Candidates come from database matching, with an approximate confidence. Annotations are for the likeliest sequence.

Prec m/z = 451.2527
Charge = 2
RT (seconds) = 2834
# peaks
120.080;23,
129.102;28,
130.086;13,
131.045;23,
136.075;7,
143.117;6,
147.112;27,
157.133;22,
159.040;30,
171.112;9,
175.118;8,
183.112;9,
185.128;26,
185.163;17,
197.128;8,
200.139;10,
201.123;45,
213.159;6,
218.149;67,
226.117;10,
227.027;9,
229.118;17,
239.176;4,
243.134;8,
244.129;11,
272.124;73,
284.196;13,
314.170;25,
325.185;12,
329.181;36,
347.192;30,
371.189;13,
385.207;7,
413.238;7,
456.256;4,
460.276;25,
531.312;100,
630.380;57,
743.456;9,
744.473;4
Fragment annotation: y(1) 147.112, y(2) 218.149, y(3) 347.192, y(4) 460.276, y(5) 531.312, y(6) 630.380, b(1) 159.040, b(2) 272.124, b(3) 371.189, y(1)-H2O 129.102, y(1)-NH3 130.086, y(2)-H2O 200.139, y(2)-NH3 201.123, y(3)-H2O 329.181, a(1) 131.045, a(2) 244.129, int(VA-CO) 143.117, int(AI-CO) 157.133, int(VA) 171.112, int(AI) 185.128, int(LV-CO) 185.163, int(LV) 213.159, int(IE) 243.134, int(LVA) 284.196, int(AIE) 314.170, int(AIEA) 385.207, int(VAIE) 413.238
Shortlist:
1) [Carbamyl]-DLVAIEAK: 90%
Chemical formula: C39H68N10O14; Calculated mass: 900.4916 Da; Share of listed intensity explained: 85%; Bonds covered: 7 of 7; Protein match: Spectrin beta chain, non-erythrocytic 1 (SPTBN1, Q01082); Residues: 1004-1011; Protein's organism: Homo sapiens; Neutral mass: 900.491 Da

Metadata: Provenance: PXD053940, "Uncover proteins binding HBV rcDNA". Species: Homo sapiens. Sample details: strain: HepG2-NTCP-K7; material: cell extract; time: 5 min; extract: streptavidin bead pull-down, urea elution. Proteins were subjected to digestion with trypsin. How were the spectra acquired? On Orbitrap Exploris 480, using HCD.